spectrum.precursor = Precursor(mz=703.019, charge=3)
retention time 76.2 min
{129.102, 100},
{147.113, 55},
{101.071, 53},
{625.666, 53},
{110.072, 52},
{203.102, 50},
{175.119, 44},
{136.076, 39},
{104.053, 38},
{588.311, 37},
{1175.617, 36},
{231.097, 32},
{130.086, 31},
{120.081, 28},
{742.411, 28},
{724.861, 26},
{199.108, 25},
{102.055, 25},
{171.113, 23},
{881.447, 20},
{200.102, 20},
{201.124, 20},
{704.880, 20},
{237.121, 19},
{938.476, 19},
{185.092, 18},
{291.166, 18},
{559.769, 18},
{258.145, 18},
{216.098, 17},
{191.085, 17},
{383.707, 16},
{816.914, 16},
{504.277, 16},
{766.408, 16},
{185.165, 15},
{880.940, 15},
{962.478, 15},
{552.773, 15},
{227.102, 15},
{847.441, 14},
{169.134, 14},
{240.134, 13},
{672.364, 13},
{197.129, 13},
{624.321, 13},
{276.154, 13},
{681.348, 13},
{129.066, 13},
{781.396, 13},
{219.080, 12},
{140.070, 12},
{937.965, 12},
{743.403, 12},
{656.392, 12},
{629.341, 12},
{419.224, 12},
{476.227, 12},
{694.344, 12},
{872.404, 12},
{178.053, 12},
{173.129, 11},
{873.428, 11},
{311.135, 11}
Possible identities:
1. MSQGAALSGEPTTLTKEEEK, probability 0.90
Formula: C87H147N23O35S | Theoretical neutral mass: 2106.0151 Da | Source protein: Protein O-GlcNAcase (OGA, O60502) | Position in protein: 438-457 | Protein's organism: Homo sapiens | Measured neutral mass: 2106.035 Da | Order not fixed by the main ion series: M1-S2, G4-A5, G9-E10, P11-E17
Peak labels: 101.071 [immonium Q], 102.055 [immonium E], 104.053 [immonium M], 129.102 [y1-H2O], 130.086 [y1-NH3], 147.113 [y1], 191.085 [a2], 200.102 [GAA internal], 203.102 [y3++], 219.080 [b2], 258.145 [y2-H2O], 276.154 [y2], 588.311 [y10++], 681.348 [y12++], 724.861 [y13++], 781.396 [y14++], 816.914 [y15++], 880.940 [y17++], 881.447 [y17++ M+1], 1175.617 [y10]

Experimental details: Material from Homo sapiens was analysed. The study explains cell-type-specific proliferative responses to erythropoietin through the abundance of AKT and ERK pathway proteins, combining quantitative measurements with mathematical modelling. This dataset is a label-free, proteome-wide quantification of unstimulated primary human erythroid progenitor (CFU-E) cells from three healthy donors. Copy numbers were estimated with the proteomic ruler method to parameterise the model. The sample: strain: primary erythroid progenitor (CFU-E) cells; material: whole cell lysate; clinical group: healthy donor; treatment: unstimulated, growth factor deprived; method: label-free LC-MS/MS, Q Exactive. Fragmentation used: HCD.